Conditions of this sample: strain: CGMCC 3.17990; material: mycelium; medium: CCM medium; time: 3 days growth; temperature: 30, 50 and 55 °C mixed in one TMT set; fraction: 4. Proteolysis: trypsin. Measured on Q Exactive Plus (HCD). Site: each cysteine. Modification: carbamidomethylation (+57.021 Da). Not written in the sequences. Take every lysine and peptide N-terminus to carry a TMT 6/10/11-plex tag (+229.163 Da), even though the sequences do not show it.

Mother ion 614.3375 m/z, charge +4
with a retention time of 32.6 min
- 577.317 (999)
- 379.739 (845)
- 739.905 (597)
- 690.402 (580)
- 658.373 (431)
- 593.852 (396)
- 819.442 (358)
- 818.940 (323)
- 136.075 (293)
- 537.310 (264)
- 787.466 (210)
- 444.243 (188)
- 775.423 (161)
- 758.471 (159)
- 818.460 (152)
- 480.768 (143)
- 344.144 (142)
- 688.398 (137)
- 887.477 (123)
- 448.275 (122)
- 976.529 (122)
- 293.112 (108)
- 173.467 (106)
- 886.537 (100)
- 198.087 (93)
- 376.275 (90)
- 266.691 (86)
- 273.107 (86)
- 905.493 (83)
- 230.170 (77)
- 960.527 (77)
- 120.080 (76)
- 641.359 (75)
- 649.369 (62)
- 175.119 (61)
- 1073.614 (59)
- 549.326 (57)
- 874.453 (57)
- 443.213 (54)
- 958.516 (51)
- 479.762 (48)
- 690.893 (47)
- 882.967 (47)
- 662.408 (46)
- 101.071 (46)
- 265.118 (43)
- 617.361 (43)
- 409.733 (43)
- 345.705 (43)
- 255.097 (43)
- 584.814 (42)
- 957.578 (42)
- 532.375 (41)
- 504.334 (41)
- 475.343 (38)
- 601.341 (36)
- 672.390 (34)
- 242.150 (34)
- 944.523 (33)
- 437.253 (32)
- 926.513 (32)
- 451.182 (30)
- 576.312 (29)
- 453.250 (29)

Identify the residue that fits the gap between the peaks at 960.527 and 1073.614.
The two peaks differ by 113.087; this matches leucine or isoleucine (L/I), residue mass 113.084.

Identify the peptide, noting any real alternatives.
  FAEIQSAYEILSDPEKR - very high, 99%

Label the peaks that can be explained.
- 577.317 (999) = b3
- 379.739 (845) = y4++
- 739.905 (597) = y10++
- 690.402 (580) = b4
- 658.373 (431) = y9++
- 593.852 (396) = y8++
- 819.442 (358) = y12++ isotope
- 818.940 (323) = y12++
- 136.075 (293) = immonium Y
- 537.310 (264) = y7++
- 787.466 (210) = ?
- 444.243 (188) = ?
- 775.423 (161) = y11++
- 758.471 (159) = y4
- 818.460 (152) = b5
- 480.768 (143) = y6++
- 344.144 (142) = ?
- 688.398 (137) = ?
- 887.477 (123) = b6-H2O
- 448.275 (122) = b2
- 976.529 (122) = b7
- 293.112 (108) = internal YE
- 173.467 (106) = ?
- 886.537 (100) = ?
- 198.087 (93) = ?
- 376.275 (90) = ?
- 266.691 (86) = y2++
- 273.107 (86) = ?
- 905.493 (83) = b6
- 230.170 (77) = intact tag
- 960.527 (77) = y6
- 120.080 (76) = immonium F
- 641.359 (75) = ?
- 649.369 (62) = y9-H2O++
- 175.119 (61) = y1
- 1073.614 (59) = y7
- 549.326 (57) = a3
- 874.453 (57) = y13-NH3++
- 443.213 (54) = ?
- 958.516 (51) = b7-H2O
- 479.762 (48) = ?
- 690.893 (47) = ?
- 882.967 (47) = y13++
- 662.408 (46) = a4
- 101.071 (46) = immonium Q
- 265.118 (43) = internal YE-CO
- 617.361 (43) = ?
- 409.733 (43) = ?
- 345.705 (43) = ?
- 255.097 (43) = ?
- 584.814 (42) = ?
- 957.578 (42) = ?
- 532.375 (41) = y2
- 504.334 (41) = ?
- 475.343 (38) = ?
- 601.341 (36) = ?
- 672.390 (34) = b4-H2O
- 242.150 (34) = internal IQ
- 944.523 (33) = ?
- 437.253 (32) = y5++
- 926.513 (32) = ?
- 451.182 (30) = internal SAYE
- 576.312 (29) = ?
- 453.250 (29) = ?

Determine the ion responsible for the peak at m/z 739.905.
It is y10++ at m/z 739.905: the last 10 residues (YEILSDPEKR), charge 2+.

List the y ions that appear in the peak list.
y1, y2, y4, y5, y6, y7, y8, y9, y10, y11, y12 and y13.

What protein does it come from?
DnaJ homolog 1, mitochondrial (CTHT_0030270, G0S3Q7, Chaetomium thermophilum), residues 81 to 97.